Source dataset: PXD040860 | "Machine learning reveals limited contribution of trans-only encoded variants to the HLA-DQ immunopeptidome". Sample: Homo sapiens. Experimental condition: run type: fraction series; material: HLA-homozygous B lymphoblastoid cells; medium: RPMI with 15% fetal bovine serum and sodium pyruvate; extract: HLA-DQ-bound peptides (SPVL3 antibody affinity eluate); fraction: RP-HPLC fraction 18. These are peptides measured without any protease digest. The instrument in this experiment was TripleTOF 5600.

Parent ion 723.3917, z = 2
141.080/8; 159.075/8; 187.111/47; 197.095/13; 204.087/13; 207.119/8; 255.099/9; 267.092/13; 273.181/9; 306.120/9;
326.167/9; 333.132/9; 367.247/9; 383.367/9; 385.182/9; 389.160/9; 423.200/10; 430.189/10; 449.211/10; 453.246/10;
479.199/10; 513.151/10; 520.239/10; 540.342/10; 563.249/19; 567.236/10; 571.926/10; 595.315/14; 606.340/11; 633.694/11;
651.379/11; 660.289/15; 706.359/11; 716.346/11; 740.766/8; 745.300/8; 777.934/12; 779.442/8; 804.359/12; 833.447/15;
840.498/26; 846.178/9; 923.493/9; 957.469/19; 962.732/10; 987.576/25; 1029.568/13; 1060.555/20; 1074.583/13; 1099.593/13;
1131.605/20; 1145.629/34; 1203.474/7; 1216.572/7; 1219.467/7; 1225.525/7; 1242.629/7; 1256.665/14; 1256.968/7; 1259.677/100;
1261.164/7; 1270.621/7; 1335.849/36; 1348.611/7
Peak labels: 1259.677 (b12) | 187.111 (y2) | 1145.629 (b11) | 840.498 (b8) | 987.576 (b9) | 660.289 (y7-NH3) | 1074.583 (b10) | 651.379 (b6-NH3) | 540.342 (b5) | 1242.629 (b12-NH3)
Proposed peptides: {"KVIQAQTAFSANPA": 0.90}
Modifications: none
Calculated mass: 1444.7674 Da
Matched intensity: 33%
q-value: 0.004
Source protein: Syntenin-1 (SDCBP, O00560)
Position in protein: 14-27
Taxon: Homo sapiens
Precursor neutral mass: 1444.769 Da
Residues whose order the peaks leave open: K1-A5, Q6-A8, P13-A14